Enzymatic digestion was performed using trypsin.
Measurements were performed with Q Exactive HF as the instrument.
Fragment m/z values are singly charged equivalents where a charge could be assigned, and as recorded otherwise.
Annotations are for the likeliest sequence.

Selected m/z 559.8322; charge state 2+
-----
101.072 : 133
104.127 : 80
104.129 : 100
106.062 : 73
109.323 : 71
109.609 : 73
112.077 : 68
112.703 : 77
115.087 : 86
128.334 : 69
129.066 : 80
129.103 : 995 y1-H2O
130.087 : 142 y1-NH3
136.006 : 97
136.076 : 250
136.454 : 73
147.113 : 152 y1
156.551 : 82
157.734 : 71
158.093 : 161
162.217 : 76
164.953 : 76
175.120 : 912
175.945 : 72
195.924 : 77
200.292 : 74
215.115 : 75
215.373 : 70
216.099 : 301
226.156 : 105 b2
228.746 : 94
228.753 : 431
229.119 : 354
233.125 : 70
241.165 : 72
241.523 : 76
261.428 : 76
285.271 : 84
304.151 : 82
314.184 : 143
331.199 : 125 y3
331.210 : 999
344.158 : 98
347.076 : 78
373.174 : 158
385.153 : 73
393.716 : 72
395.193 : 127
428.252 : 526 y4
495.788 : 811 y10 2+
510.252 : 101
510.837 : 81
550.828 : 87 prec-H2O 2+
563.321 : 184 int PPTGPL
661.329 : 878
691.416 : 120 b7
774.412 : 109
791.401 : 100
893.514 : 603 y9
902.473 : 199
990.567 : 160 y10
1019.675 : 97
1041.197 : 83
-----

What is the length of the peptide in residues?
11 residues in total.

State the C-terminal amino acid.
Lysine, written K.

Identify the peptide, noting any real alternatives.
KPPTGPLPPSK
Confidence: near certain